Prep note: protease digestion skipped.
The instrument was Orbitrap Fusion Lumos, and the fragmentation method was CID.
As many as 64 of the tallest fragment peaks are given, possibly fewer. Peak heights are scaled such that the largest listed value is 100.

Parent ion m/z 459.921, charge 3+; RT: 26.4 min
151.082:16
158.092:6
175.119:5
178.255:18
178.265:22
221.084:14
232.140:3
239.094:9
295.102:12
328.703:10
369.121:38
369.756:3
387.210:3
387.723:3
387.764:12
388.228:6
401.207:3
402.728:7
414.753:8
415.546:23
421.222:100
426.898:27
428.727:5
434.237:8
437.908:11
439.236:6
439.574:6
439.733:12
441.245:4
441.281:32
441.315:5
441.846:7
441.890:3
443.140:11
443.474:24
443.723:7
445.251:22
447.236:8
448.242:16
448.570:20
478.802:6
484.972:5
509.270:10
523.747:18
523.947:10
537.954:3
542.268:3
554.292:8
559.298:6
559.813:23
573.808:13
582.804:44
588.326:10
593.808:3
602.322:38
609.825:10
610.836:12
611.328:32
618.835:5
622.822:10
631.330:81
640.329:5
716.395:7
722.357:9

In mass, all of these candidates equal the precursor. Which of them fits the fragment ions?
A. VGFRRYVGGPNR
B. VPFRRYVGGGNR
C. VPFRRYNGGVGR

Candidate C: VPFRRYNGGVGR. Ion matches (b and y): 3 for A, 6 for B and 10 for C.

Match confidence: 99%
Peak assignments:
y11-17(2+) 631.330
y10-17(2+) 582.804
b11(2+) 602.322
y11(3+) 426.898
y5 445.251
b10(2+) 573.808
y8(2+) 439.733
b5(2+) 328.703
y9-17(2+) 509.270
y7 722.357
y6 559.298
y4 388.228
y1-17 158.092
y1 175.119
y6-17 542.268
y2 232.140
b11-17(2+) 593.808